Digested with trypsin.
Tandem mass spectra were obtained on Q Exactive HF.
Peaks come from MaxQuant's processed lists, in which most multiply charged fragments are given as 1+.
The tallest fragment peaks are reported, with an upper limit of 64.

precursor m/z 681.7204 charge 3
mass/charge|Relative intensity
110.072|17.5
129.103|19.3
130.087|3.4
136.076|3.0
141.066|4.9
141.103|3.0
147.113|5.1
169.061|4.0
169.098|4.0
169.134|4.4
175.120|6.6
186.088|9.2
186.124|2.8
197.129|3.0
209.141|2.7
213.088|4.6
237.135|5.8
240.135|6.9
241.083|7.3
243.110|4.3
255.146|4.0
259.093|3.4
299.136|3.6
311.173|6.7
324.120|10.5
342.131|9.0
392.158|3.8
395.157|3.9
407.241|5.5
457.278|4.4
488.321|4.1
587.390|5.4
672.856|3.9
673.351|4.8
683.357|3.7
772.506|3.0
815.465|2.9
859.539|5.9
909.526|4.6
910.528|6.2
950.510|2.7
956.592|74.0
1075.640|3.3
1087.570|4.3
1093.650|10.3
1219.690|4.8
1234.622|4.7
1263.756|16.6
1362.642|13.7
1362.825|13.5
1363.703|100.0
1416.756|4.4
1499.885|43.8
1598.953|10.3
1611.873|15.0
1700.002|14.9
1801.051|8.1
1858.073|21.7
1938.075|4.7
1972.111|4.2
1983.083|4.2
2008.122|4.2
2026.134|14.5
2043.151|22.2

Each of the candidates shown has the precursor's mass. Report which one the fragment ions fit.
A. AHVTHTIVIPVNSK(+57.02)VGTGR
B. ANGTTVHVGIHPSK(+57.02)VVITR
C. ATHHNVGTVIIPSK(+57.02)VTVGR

ANGTTVHVGIHPSK(+57.02)VVITR, choice B. The b and y ions that match come to 2 for A, 19 for B and 3 for C.

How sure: 0.90
Matched peaks: {"imm. H": 110.072, "b2-17": 169.061, "y1": 175.120, "b2": 186.088, "y3-18^2+": 186.124, "int. VH-28": 209.141, "int. VH": 237.135, "b3": 243.110, "int. HVGI": 407.241, "y4": 488.321, "y5": 587.390, "y6": 772.506, "y7": 859.539, "b10": 950.510, "y8": 956.592, "y9-18": 1075.640, "b11": 1087.570, "y9": 1093.650, "y11": 1263.756, "y12": 1362.825, "y13": 1499.885, "y14": 1598.953, "y15": 1700.002, "y16": 1801.051, "y17": 1858.073, "y18": 1972.111, "precursor": 2043.151}